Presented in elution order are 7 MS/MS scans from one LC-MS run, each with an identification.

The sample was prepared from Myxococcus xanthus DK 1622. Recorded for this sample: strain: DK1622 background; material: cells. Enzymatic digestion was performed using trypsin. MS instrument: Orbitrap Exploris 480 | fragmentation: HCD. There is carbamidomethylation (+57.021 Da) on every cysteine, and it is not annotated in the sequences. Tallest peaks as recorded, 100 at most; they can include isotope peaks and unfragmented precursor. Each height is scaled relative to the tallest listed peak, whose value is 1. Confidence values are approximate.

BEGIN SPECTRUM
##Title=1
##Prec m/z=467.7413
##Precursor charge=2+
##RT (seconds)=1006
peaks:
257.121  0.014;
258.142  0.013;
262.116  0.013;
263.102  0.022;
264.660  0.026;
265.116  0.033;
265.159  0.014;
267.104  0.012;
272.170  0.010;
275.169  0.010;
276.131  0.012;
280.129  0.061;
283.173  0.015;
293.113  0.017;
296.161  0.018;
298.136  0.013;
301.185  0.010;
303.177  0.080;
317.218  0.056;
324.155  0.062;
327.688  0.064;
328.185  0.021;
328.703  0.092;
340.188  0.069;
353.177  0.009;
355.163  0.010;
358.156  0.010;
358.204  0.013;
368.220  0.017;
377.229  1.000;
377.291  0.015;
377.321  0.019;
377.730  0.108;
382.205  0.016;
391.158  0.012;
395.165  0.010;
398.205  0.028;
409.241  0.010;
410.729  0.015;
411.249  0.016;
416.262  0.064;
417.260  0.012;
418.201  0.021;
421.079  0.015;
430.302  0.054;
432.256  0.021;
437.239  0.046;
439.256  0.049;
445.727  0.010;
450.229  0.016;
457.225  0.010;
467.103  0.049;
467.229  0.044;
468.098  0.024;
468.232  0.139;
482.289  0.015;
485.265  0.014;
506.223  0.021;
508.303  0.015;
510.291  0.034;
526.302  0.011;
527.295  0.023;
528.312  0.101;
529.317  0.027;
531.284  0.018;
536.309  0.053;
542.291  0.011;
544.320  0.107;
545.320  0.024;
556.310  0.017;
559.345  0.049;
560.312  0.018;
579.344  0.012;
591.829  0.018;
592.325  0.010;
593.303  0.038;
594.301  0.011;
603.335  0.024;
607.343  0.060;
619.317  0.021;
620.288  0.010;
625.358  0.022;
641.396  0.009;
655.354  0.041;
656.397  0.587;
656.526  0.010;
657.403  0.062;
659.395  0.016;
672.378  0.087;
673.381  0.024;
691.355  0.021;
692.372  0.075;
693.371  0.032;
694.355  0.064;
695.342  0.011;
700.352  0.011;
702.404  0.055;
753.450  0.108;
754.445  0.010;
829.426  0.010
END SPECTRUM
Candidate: DFQQIAGR [0.90]
Calculated monoisotopic mass: 933.4668 Da
Intensity explained: 10%
Fragment assignments: 263.102 [b2] | 303.177 [y3] | 391.158 [b3] | 416.262 [y4] | 527.295 [y5-NH3] | 544.320 [y5] | 545.320 [y5 iso1] | 655.354 [y6-NH3] | 672.378 [y6] | 673.381 [y6 iso1]

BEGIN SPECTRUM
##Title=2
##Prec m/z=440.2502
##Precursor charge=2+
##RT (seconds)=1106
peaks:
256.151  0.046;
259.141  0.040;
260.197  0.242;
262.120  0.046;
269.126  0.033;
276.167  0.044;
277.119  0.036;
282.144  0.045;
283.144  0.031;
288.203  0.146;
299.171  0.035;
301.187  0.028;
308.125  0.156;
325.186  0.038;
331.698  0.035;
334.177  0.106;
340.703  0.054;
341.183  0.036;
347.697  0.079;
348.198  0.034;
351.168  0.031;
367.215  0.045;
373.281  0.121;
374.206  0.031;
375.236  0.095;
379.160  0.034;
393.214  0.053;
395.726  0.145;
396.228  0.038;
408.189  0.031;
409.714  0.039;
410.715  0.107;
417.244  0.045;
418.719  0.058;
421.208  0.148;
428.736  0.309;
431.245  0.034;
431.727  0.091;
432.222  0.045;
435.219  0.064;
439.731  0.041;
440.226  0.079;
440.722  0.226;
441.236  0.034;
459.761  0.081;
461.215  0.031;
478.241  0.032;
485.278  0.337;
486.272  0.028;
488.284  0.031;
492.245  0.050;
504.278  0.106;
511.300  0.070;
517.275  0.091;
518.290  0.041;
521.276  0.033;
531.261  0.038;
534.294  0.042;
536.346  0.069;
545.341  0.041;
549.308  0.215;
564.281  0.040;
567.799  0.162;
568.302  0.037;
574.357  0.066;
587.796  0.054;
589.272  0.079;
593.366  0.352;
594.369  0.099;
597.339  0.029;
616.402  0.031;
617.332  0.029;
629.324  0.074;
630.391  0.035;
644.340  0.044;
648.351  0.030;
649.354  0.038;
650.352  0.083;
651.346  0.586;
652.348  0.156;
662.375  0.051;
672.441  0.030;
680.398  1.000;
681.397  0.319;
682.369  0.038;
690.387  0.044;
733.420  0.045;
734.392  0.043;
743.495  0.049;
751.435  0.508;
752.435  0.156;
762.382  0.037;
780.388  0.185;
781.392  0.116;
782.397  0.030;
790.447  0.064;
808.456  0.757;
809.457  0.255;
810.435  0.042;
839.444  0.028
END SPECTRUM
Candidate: AGASGYLLK [0.99]
Calculated monoisotopic mass: 878.4862 Da
Intensity explained: 46%
Fragment assignments: 260.197 [y2] | 269.126 [b4-H2O] | 308.125 [internal SGY] | 331.698 [y6-H2O(2+)] | 334.177 [internal GYL] | 340.703 [y6(2+)] | 367.215 [y7-H2O(2+)] | 373.281 [y3] | 379.160 [internal ASGY] | 395.726 [y8-H2O(2+)] | 396.228 [y8-H2O(2+) iso1] | 421.208 [internal SGYL] | 431.245 [prec-H2O(2+)] | 536.346 [y4] | 593.366 [y5] | 594.369 [y5 iso1] | 680.398 [y6] | 681.397 [y6 iso1] | 733.420 [y7-H2O] | 751.435 [y7] | 752.435 [y7 iso1] | 790.447 [y8-H2O] | 808.456 [y8] | 809.457 [y8 iso1]

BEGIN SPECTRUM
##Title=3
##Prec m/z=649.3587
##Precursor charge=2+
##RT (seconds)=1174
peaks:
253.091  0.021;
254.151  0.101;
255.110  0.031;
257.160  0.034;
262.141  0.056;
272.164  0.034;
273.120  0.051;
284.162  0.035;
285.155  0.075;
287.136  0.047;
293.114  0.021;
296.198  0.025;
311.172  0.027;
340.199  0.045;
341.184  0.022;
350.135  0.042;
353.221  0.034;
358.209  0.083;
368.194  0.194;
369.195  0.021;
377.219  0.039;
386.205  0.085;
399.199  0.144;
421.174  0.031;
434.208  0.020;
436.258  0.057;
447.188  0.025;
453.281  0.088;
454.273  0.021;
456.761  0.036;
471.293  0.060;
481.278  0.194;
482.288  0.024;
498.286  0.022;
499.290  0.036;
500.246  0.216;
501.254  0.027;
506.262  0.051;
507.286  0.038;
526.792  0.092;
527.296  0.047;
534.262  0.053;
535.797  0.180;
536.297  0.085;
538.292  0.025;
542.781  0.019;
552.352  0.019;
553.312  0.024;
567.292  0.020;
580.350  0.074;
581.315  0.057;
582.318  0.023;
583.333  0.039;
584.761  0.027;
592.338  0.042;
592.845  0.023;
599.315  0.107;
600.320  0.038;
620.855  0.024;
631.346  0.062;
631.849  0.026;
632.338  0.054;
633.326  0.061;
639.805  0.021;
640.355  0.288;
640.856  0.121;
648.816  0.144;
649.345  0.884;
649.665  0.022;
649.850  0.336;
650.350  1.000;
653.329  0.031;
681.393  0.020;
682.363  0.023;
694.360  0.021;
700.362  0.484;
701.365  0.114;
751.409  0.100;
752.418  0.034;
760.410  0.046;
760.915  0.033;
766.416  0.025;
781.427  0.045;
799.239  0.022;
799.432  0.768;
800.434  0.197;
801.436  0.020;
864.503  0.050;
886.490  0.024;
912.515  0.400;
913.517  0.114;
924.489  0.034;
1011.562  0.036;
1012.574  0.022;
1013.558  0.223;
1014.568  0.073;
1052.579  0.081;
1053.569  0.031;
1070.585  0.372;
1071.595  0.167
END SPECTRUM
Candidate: GGIGTIVTVTHDK [0.99]
Calculated monoisotopic mass: 1296.7038 Da
Intensity explained: 57%
Fragment assignments: 253.091 [internal HD] | 257.160 [a4] | 262.141 [y2] | 285.155 [b4] | 358.209 [a5] | 368.194 [b5-H2O] | 369.195 [b5-H2O iso1] | 386.205 [b5] | 399.199 [y3] | 456.761 [y8(2+)] | 471.293 [a6] | 481.278 [b6-H2O] | 498.286 [y9-H2O(2+)] | 499.290 [b6] | 500.246 [y4] | 501.254 [y4 iso1] | 507.286 [y9(2+)] | 526.792 [y10-H2O(2+)] | 527.296 [y10-H2O(2+) iso1] | 535.797 [y10(2+)] | 536.297 [y10(2+) iso1] | 580.350 [b7-H2O] | 583.333 [y11-H2O(2+)] | 592.338 [y11(2+)] | 592.845 [y11(2+) iso1] | 599.315 [y5] | 600.320 [y5 iso1] | 620.855 [y12(2+)] | 640.355 [prec-H2O(2+)] | 640.856 [prec-H2O(2+) iso1] | 681.393 [b8-H2O] | 700.362 [y6] | 701.365 [y6 iso1] | 781.427 [y7-H2O] | 799.432 [y7] | 800.434 [y7 iso1] | 801.436 [y7 iso2] | 912.515 [y8] | 913.517 [y8 iso1] | 1013.558 [y9] | 1014.568 [y9 iso1] | 1052.579 [y10-H2O] | 1053.569 [y10-NH3] | 1070.585 [y10] | 1071.595 [y10 iso1]

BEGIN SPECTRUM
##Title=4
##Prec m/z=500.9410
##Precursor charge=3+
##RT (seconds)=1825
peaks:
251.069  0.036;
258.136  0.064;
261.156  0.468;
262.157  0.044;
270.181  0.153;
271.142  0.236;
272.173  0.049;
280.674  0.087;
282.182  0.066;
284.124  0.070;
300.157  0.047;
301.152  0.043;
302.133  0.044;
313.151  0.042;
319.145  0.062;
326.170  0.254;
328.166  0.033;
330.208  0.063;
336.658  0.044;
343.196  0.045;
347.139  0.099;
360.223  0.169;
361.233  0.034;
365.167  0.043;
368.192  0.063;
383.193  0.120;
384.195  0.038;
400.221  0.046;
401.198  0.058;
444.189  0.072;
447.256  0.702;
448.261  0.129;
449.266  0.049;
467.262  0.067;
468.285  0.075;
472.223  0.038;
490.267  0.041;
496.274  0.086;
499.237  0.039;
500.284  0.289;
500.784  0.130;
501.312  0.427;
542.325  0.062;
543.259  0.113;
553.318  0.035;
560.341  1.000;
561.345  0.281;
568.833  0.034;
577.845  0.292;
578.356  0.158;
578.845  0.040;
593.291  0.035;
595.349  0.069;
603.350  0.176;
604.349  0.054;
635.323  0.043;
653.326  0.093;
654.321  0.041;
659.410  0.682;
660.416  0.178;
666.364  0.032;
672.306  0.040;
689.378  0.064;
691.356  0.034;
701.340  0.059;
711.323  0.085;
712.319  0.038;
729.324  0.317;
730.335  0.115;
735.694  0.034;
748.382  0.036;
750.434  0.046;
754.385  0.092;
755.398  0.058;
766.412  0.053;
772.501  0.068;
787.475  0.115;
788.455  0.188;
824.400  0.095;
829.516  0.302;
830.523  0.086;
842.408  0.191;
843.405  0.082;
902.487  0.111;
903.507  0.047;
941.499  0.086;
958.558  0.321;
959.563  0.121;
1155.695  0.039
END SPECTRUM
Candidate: ASGMPVEGLVLSVNK [0.99]
Calculated monoisotopic mass: 1499.8018 Da
Intensity explained: 64%
Fragment assignments: 261.156 [y2] | 262.157 [y2 iso1] | 270.181 [internal GLV] | 280.674 [y5(2+)] | 300.157 [internal EGL] | 301.152 [internal SVN] | 319.145 [a4] | 326.170 [internal PVE] | 330.208 [y6(2+)] | 343.196 [y3-NH3] | 347.139 [b4] | 360.223 [y3] | 383.193 [internal PVEG] | 384.195 [internal PVEG iso1] | 444.189 [b5] | 447.256 [y4] | 448.261 [y4 iso1] | 449.266 [y4 iso2] | 496.274 [internal PVEGL] | 542.325 [y5-H2O] | 543.259 [b6] | 560.341 [y5] | 561.345 [y5 iso1] | 568.833 [y11-H2O(2+)] | 577.845 [y11(2+)] | 595.349 [internal PVEGLV] | 659.410 [y6] | 660.416 [y6 iso1] | 672.306 [b7] | 729.324 [b8] | 772.501 [y7] | 824.400 [b9-H2O] | 829.516 [y8] | 830.523 [y8 iso1] | 842.408 [b9] | 843.405 [b9 iso1] | 958.558 [y9] | 959.563 [y9 iso1]

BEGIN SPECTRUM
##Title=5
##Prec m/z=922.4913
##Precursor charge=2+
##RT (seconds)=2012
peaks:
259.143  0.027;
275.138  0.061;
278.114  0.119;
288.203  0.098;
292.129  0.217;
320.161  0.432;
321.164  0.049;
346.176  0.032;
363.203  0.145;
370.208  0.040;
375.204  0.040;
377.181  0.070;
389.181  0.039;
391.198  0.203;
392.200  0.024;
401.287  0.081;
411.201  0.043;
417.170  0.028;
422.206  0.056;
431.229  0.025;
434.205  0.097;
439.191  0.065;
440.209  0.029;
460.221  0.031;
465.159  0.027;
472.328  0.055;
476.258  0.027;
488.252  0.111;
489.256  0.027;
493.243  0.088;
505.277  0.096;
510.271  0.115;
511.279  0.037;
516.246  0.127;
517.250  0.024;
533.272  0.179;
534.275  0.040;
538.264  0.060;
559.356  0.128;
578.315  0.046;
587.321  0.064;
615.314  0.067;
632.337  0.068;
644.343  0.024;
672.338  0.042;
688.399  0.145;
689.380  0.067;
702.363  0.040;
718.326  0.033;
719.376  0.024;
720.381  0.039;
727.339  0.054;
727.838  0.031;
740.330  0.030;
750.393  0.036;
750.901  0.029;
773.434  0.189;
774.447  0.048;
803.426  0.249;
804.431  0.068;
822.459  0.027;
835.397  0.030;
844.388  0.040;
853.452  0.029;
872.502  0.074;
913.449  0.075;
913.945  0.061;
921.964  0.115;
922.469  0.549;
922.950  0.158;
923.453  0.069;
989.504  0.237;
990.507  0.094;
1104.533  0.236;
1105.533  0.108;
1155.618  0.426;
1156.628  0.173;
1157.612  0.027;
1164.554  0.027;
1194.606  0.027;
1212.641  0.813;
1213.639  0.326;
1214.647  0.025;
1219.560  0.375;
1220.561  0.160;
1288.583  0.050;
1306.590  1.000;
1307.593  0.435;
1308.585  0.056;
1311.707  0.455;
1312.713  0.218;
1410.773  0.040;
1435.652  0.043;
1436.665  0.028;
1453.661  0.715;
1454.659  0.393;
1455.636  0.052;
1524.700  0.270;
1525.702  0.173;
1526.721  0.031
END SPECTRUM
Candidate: GVYNVVGPGEVPLSAVMR [0.90]
Calculated monoisotopic mass: 1842.9662 Da
Intensity explained: 32%
Fragment assignments: 320.161 [b3] | 321.164 [b3 iso1] | 370.208 [internal NVVG] | 377.181 [internal VYN] | 434.205 [b4] | 505.277 [a5] | 516.246 [b5-NH3] | 517.250 [b5-NH3 iso1] | 533.272 [b5] | 534.275 [b5 iso1] | 578.315 [y11(2+)] | 615.314 [b6-NH3] | 632.337 [b6] | 672.338 [b7-NH3] | 773.434 [y7] | 872.502 [y8] | 1155.618 [y11] | 1156.628 [y11 iso1] | 1212.641 [y12] | 1213.639 [y12 iso1] | 1214.647 [y12 iso2] | 1311.707 [y13] | 1312.713 [y13 iso1] | 1410.773 [y14]
Probable second peptide in the scan: VGYAFSDDWDESALLR [z=2] - 288.203 [y2] | 391.198 [b4] | 401.287 [y3] | 472.328 [y4] | 538.264 [b5] | 559.356 [y5] | 688.399 [y6] | 740.330 [b7] | 803.426 [y7] | 989.504 [y8] | 1104.533 [y9] | 1219.560 [y10] | 1306.590 [y11] | 1453.661 [y12] | 1524.700 [y13]

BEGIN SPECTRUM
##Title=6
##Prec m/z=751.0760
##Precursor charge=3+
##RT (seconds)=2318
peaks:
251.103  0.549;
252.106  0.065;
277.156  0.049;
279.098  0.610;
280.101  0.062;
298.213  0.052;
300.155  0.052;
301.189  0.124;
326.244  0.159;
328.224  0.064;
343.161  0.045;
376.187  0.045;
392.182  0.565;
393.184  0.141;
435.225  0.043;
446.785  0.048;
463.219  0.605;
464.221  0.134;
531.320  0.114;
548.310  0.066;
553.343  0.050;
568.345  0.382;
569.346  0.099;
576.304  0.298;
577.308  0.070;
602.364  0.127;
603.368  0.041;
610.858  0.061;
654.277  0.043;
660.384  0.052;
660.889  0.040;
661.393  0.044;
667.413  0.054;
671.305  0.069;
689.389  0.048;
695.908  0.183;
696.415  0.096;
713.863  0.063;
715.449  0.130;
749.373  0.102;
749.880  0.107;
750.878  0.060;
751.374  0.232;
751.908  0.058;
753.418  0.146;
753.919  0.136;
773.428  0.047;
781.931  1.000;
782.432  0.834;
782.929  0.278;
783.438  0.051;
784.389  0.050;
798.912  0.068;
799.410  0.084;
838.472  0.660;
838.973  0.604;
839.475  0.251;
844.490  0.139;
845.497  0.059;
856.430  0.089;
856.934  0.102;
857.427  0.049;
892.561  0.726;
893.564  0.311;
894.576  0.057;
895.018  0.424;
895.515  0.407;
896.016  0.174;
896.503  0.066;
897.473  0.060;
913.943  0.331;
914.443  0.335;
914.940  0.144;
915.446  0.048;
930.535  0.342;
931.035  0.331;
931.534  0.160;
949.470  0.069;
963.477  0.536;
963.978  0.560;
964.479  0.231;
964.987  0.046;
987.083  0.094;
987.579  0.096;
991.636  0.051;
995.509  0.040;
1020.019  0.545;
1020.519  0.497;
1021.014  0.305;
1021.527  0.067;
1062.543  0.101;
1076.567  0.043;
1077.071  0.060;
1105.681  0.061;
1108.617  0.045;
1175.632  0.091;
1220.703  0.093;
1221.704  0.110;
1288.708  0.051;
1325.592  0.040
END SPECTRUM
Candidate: DYLALIGDAVDNVPKVPGIGPK [0.90]
Calculated monoisotopic mass: 2250.2260 Da
Intensity explained: 65%
Fragment assignments: 251.103 [a2] | 252.106 [a2 iso1] | 277.156 [internal YL] | 279.098 [b2] | 280.101 [b2 iso1] | 298.213 [internal LAL] | 301.189 [y3] | 343.161 [internal GDAV] | 392.182 [b3] | 393.184 [b3 iso1] | 435.225 [a4] | 446.785 [y9(2+)] | 463.219 [b4] | 464.221 [b4 iso1] | 548.310 [a5] | 553.343 [y11(2+)] | 568.345 [y6] | 569.346 [y6 iso1] | 576.304 [b5] | 577.308 [b5 iso1] | 610.858 [y12(2+)] | 660.384 [y13(2+)] | 660.889 [y13(2+) iso1] | 661.393 [a6] | 667.413 [y7] | 689.389 [b6] | 695.908 [y14(2+)] | 696.415 [y14(2+) iso1] | 753.418 [y15(2+)] | 753.919 [y15(2+) iso1] | 773.428 [y16-NH3(2+)] | 781.931 [y16(2+)] | 782.432 [y16(2+) iso1] | 782.929 [y16(2+) iso2] | 783.438 [y16(2+) iso3] | 838.472 [y17(2+)] | 838.973 [y17(2+) iso1] | 839.475 [y17(2+) iso2] | 892.561 [y9] | 893.564 [y9 iso1] | 895.018 [y18(2+)] | 895.515 [y18(2+) iso1] | 896.016 [y18(2+) iso2] | 930.535 [y19(2+)] | 931.035 [y19(2+) iso1] | 931.534 [y19(2+) iso2] | 987.083 [y20(2+)] | 987.579 [y20(2+) iso1] | 991.636 [y10] | 1105.681 [y11] | 1220.703 [y12] | 1221.704 [y12 iso1]
Probable second peptide in the scan: TLIILDGFSLDAPK [z=2] - 328.224 [b3] | 949.470 [y9] | 1062.543 [y10] | 1175.632 [y11]

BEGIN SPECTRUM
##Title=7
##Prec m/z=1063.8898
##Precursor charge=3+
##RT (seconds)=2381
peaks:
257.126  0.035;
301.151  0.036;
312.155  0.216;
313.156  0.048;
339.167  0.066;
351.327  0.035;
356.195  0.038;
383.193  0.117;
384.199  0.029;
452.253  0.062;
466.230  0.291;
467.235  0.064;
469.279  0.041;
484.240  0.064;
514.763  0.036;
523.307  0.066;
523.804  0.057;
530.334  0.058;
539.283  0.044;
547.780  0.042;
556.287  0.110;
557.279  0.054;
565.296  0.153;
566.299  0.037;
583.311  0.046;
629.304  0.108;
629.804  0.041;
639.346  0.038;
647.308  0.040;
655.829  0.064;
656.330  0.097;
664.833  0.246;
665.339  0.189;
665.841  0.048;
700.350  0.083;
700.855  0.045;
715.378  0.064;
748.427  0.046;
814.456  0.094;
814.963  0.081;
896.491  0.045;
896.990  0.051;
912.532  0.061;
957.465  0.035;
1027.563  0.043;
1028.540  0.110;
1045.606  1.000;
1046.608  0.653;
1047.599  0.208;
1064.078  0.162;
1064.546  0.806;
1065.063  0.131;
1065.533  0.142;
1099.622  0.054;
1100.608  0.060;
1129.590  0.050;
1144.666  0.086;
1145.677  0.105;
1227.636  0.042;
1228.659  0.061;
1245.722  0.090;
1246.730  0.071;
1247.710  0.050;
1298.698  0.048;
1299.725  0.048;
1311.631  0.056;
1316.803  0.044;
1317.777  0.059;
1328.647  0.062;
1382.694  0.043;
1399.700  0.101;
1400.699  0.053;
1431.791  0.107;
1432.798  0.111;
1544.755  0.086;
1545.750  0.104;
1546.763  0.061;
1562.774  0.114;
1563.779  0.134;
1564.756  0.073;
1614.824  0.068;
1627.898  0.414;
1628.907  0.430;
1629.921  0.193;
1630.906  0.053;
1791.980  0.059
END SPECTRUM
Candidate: QQVLSTWNATQAAYPVDATVPSLFAAQALK [0.90]
Calculated monoisotopic mass: 3188.6506 Da
Intensity explained: 56%
Fragment assignments: 257.126 [b2] | 301.151 [internal ATQ] | 312.155 [internal PVD] | 313.156 [internal PVD iso1] | 339.167 [b3-NH3] | 356.195 [b3] | 383.193 [internal PVDA] | 384.199 [internal PVDA iso1] | 452.253 [b4-NH3] | 469.279 [b4] | 484.240 [internal PVDAT] | 523.307 [y10(2+)] | 523.804 [y10(2+) iso1] | 530.334 [y5] | 539.283 [b5-NH3] | 583.311 [internal PVDATV] | 639.346 [b6-H2O] | 748.427 [y7] | 814.456 [y16(2+)] | 814.963 [y16(2+) iso1] | 957.465 [b8] | 1045.606 [y10] | 1046.608 [y10 iso1] | 1144.666 [y11] | 1145.677 [y11 iso1] | 1245.722 [y12] | 1246.730 [y12 iso1] | 1299.725 [y13-NH3] | 1311.631 [b12-NH3] | 1328.647 [b12] | 1382.694 [b13-NH3] | 1399.700 [b13] | 1400.699 [b13 iso1] | 1431.791 [y14] | 1432.798 [y14 iso1] | 1544.755 [b14-H2O] | 1545.750 [b14-NH3] | 1546.763 [b14-NH3 iso1] | 1562.774 [b14] | 1563.779 [b14 iso1] | 1627.898 [y16] | 1628.907 [y16 iso1] | 1629.921 [y16 iso2]